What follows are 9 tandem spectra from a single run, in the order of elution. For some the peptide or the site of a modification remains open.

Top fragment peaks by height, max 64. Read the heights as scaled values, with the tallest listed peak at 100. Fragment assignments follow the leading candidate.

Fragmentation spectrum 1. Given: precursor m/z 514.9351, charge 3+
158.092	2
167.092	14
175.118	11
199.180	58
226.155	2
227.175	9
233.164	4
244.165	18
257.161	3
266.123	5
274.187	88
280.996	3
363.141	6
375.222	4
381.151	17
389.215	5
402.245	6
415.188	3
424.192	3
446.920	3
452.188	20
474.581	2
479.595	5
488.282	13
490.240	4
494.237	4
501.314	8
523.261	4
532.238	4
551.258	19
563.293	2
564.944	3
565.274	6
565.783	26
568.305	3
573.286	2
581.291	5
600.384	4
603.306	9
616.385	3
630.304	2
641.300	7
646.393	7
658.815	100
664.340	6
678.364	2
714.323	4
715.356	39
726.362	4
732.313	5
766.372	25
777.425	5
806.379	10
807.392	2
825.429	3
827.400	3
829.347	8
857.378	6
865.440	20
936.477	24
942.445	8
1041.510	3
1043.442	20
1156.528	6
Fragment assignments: y1-NH3 = 158.092, y1 = 175.118, a2 = 199.180, b2 = 227.175, y2-NH3 = 257.161, internal H[Carbamidomethyl]A = 266.123, y2 = 274.187, internal GEH[Carbamidomethyl]-H2O = 363.141, internal GEH[Carbamidomethyl] = 381.151, y3 = 389.215, internal GEH[Carbamidomethyl]A = 452.188, y4 = 488.282, internal IGEH[Carbamidomethyl] = 494.237, y9++ = 565.783, y5 = 603.306, y10++ = 630.304, y11++ = 658.815, y12++ = 715.356, y6 = 766.372, b7 = 777.425, y7 = 865.440, y8 = 936.477
Best candidate: LIGEH[Carbamidomethyl]AVYDVDVR, moderate

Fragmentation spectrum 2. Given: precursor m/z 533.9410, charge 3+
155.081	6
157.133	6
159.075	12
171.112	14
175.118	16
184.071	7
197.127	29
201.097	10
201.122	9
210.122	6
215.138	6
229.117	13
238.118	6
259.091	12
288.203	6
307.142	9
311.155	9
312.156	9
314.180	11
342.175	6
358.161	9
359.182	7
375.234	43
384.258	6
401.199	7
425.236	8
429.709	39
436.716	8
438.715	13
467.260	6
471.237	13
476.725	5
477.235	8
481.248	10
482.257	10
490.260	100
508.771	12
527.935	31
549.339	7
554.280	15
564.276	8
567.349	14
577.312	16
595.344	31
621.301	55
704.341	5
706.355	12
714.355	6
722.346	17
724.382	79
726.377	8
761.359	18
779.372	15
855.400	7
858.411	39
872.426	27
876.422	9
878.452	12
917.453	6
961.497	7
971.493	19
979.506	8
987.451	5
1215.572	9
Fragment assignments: b2 = 159.075, y2 = 307.142, y8++ = 401.199, y9++ = 436.716, y14+++ = 481.248, precursor-H2O+++ = 527.935, y5 = 564.276, y7-H2O = 714.355, y9-NH3 = 855.400, y9 = 872.426, y10 = 971.493
Best candidate: SAVEEIVAS[Dehydrated]PASAVC[Carbamidomethyl]K, very weak; or SAVEEIVASPAS[Dehydrated]AVC[Carbamidomethyl]K, very weak
Same sequence; the site is what is uncertain.

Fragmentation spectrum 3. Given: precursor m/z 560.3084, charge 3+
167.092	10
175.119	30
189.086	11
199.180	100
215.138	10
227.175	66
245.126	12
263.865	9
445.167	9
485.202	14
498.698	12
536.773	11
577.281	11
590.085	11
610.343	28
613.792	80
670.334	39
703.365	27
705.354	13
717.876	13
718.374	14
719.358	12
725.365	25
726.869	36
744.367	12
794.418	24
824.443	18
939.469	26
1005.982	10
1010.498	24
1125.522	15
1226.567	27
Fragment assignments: y1 = 175.119, a2 = 199.180, internal LT = 215.138, b2 = 227.175, y5 = 610.343, y11++ = 613.792, y12++ = 670.334, y13-H2O++ = 717.876, y13-NH3++ = 718.374, y6 = 725.365, y13++ = 726.869, y7 = 824.443, y8 = 939.469, y9 = 1010.498, y10 = 1125.522, y11 = 1226.567
Best candidate: IIILTDADVDGAH[Carbamidomethyl]IR, moderate

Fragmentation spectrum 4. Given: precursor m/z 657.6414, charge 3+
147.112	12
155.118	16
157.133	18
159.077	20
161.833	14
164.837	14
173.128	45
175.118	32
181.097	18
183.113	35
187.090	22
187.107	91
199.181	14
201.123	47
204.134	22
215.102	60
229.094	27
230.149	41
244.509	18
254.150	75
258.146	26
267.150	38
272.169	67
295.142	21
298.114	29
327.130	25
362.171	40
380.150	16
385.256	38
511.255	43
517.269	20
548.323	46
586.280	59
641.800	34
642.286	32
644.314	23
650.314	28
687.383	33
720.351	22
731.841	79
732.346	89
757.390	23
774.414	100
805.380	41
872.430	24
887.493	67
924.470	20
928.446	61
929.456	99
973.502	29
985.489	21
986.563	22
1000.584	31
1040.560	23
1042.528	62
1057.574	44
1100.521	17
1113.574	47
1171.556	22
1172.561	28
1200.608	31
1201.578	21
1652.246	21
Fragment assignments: y1 = 175.118, a2 = 187.107, b2 = 215.102, y2 = 272.169, b3 = 362.171, y3 = 385.256, y4 = 548.323, y9++ = 586.280, y10-NH3++ = 641.800, y10++ = 650.314, y11++ = 731.841, y11++ isotope = 732.346, y12++ = 805.380, y14++ = 928.446, y7 = 985.489, y8 = 1100.521, y9 = 1171.556, y9 isotope = 1172.561
Best candidate: DVFFYQADDQH[Carbamidomethyl]YIPR, moderate; or DVFFYQADD[Carbamidomethyl]QHYIPR, very weak
Same sequence; the site is what is uncertain.

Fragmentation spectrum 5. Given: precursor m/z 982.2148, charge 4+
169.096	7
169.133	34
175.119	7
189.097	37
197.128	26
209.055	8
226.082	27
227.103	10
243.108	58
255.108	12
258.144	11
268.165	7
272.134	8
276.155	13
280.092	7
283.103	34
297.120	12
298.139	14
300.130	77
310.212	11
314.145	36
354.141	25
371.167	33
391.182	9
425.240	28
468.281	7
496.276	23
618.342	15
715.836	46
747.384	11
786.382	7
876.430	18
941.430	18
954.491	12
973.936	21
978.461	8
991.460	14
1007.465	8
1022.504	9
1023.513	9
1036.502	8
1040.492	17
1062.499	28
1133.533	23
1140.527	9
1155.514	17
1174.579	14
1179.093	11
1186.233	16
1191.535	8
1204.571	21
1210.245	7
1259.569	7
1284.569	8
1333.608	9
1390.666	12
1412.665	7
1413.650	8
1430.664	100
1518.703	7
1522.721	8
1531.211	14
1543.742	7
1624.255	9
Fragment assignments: internal AP = 169.096, internal PV-CO = 169.133, internal PV = 197.128, b2-NH3 = 226.082, internal PE = 227.103, b2 = 243.108, y2-H2O = 258.144, internal APV = 268.165, y2 = 276.155, b3-NH3 = 297.120, internal PEA = 298.139, internal PVL = 310.212, b3 = 314.145, y3 = 391.182, internal PVLD = 425.240, internal PVLDA = 496.276, y5 = 618.342, y13++ = 715.836, y6 = 747.384, y7 = 876.430, y8 = 991.460, y28+++ = 1007.465, b10-NH3 = 1036.502, y9 = 1062.499, y10 = 1133.533, y11 = 1204.571, y12 = 1333.608, y13-H2O = 1412.665, y13-NH3 = 1413.650, y13 = 1430.664, y14 = 1543.742
Best candidate: NQAPVLDAPFANH[Carbamidomethyl]LGNGYSASSNLPEAAADEEKVDEK, very weak; or [Carbamidomethyl]-NQAPVLDAPFANHLGNGYSASSNLPEAAADEEKVDEK, very weak
Same sequence; the site is what is uncertain.

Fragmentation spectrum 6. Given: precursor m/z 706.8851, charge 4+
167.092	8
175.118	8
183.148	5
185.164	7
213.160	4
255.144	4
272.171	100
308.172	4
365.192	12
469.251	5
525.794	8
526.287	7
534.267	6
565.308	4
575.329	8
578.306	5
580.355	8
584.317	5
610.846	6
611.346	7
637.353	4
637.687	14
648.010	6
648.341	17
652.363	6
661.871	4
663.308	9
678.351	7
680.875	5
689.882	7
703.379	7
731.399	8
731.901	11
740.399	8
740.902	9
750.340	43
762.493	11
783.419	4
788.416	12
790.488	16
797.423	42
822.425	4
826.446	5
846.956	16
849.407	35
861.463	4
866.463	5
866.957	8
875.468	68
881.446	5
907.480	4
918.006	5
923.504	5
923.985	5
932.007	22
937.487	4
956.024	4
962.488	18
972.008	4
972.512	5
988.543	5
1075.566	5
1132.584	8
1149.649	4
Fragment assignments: y1 = 175.118, internal LV-CO = 185.164, internal LV = 213.160, y2-NH3 = 255.144, y2 = 272.171, b3 = 365.192, b8++ = 469.251, b9++ = 525.794, y4 = 534.267, b5 = 575.329, b11++ = 610.846, b11++ isotope = 611.346, b12-H2O++ = 652.363, y5 = 663.308, b13-H2O++ = 680.875, b13++ = 689.882, b6 = 703.379, b14-H2O++ = 731.399, b14-NH3++ = 731.901, b14++ = 740.399, b14++ isotope = 740.902, y6 = 750.340, b7-NH3 = 783.419, y22+++ = 788.416, b15++ = 797.423, b16++ = 846.956, y7 = 849.407, b17-H2O++ = 866.463, b17-NH3++ = 866.957, b17++ = 875.468, b18-NH3++ = 923.504, b18++ = 932.007, b8 = 937.487, y8 = 962.488, b19++ = 988.543, y9 = 1075.566, y10 = 1132.584, b10 = 1149.649
Best candidate: VAH[Carbamidomethyl]PLQPHLVATGTNVGIIVSEFDPR, weak; or [Carbamidomethyl]-VAHPLQPHLVATGTNVGIIVSEFDPR, very weak
Same sequence; the site is what is uncertain.

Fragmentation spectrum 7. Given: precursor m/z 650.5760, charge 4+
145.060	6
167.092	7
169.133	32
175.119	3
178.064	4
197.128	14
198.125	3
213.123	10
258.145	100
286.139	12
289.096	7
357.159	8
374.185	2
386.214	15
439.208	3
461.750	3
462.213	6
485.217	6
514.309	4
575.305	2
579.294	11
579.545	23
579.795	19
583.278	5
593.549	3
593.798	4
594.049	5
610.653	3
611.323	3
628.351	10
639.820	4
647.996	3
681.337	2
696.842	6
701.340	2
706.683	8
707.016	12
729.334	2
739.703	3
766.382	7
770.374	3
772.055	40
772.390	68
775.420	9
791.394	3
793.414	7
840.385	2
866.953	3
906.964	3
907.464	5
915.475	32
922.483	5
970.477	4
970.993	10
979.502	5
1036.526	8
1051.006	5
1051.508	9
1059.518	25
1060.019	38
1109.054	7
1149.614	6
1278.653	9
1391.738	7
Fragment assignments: nothing assigned
Best candidate: no peptide assigned

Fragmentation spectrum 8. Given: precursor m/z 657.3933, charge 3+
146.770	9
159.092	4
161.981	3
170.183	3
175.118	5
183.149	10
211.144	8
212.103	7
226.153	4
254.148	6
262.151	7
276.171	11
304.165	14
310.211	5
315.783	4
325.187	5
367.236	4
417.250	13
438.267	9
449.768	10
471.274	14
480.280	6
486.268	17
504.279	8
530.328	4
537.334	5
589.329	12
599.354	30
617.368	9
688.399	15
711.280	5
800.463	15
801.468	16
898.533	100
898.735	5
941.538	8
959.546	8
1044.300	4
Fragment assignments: y1 = 175.118, internal IP-CO = 183.149, internal IP = 211.144, y2 = 262.151, a2 = 276.171, b2 = 304.165, internal PLV = 310.211, b3 = 417.250, y8++ = 449.768, b4-H2O = 486.268, b4 = 504.279, y5 = 589.329, b5-H2O = 599.354, b5 = 617.368, y6 = 688.399, y7 = 801.468, y8 = 898.533, b8-H2O = 941.538, b8 = 959.546
Best candidate: [Carbamidomethyl]-VFLSILQTIPLVVVESR, moderate

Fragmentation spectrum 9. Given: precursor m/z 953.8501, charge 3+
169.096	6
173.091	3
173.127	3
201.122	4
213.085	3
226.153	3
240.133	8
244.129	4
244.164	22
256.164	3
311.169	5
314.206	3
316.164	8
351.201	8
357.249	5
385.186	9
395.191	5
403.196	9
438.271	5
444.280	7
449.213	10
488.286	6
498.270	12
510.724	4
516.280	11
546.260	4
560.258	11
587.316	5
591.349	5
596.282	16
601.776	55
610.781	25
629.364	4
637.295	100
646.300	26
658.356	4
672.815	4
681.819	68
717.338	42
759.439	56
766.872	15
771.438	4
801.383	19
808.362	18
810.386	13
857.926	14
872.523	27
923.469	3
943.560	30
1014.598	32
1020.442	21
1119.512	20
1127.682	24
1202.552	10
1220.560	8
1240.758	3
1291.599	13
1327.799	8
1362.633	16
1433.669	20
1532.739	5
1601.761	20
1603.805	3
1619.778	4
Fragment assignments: internal PA = 169.096, internal TA = 173.091, internal VT-CO = 173.127, internal VT = 201.122, internal PD = 213.085, y2-H2O = 226.153, internal TAA = 244.129, y2 = 244.164, internal LAA = 256.164, internal SIL = 314.206, internal PAF = 316.164, y3 = 357.249, internal PAFS = 403.196, y4 = 444.280, b4 = 449.213, b9++ = 510.724, internal PAFSL = 516.280, b10++ = 560.258, y5 = 591.349, b5 = 596.282, b11-H2O++ = 601.776, b11++ = 610.781, b12-H2O++ = 637.295, b12++ = 646.300, b13-H2O++ = 672.815, b13++ = 681.819, b14++ = 717.338, y7 = 759.439, b15++ = 766.872, b16-H2O++ = 801.383, b7 = 808.362, b16++ = 810.386, b17-H2O++ = 857.926, y8 = 872.523, b18++ = 923.469, y9 = 943.560, y10 = 1014.598, b9 = 1020.442, b10 = 1119.512, y11 = 1127.682, b11-H2O = 1202.552, b11 = 1220.560, y12 = 1240.758, b12 = 1291.599, y13 = 1327.799, b13 = 1362.633, b14 = 1433.669, b15 = 1532.739, b16-H2O = 1601.761, b16 = 1619.778
Best candidate: TD[Dehydrated]LHFPDPDVTAAAVSILAALPAFSLPK, weak; or T[Dehydrated]DLHFPDPDVTAAAVSILAALPAFSLPK, very weak
Same sequence; the site is what is uncertain.

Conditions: Taxonomy: Arabidopsis thaliana. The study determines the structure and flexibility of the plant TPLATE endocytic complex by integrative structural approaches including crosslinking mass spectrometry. Protein cleavage by trypsin.